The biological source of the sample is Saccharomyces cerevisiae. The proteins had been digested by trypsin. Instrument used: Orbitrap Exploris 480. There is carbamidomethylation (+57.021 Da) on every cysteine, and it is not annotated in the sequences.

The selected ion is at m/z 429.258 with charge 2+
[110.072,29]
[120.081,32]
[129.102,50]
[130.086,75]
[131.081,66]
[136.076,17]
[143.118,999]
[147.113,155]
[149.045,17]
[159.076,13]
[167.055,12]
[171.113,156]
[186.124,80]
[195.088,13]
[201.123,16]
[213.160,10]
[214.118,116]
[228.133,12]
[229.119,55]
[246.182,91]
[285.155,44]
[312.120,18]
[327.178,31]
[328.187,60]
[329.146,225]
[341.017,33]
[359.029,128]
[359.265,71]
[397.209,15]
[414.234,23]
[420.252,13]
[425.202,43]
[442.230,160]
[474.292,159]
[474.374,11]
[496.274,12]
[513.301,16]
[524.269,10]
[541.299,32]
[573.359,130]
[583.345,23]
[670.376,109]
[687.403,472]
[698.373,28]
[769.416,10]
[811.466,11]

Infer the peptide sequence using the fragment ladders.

Neutral mass 856.501 Da (precursor m/z 429.258, 2+).

y series read C-terminus first; origin at water plus a proton (19.018):
y1 147.113: +128.095 = K
y2 246.182: +99.069 = V
y3 359.265: +113.083 = L/I
y4 474.292: +115.027 = D
y5 573.359: +99.067 = V
y6 687.403: +114.044 = N
Last y -> MH+ (whole peptide): 170.11 = possibly A + V, or G + L/I (order not shown)

From the N-terminus, the b series, with one proton (1.007) as its origin:
b2 171.113: +170.106 = possibly A + V, or G + L/I (order not shown)
b3 285.155: +114.042 = N

Result: [170.106 Da]NVDLVK, incomplete where a mass is shown. L stands for leucine or isoleucine, which have the same mass.

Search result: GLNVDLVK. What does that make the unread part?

170.106 Da is GL, whose residues add up to 170.106.
Whole peptide: calculated 856.502 Da, measured 856.501.

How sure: very high, 99%
Assigned peaks: 147.113 is y1+ | 246.182 is y2+ | 359.265 is y3+ | 474.292 is y4+ | 573.359 is y5+ | 687.403 is y6+ | 171.113 is b2+ | 285.155 is b3+ | 129.102 is y1-H2O+ | 130.086 is y1-NH3+ | 670.376 is y6-NH3+ | 143.118 is a2+ | 420.252 is p-H2O++ | 186.124 is internal NV-CO | 201.123 is internal DL-CO | 213.160 is internal LV | 214.118 is internal NV | 228.133 is internal LN | 229.119 is internal DL | 328.187 is internal VDL | 329.146 is internal NVD | 442.230 is internal LNVD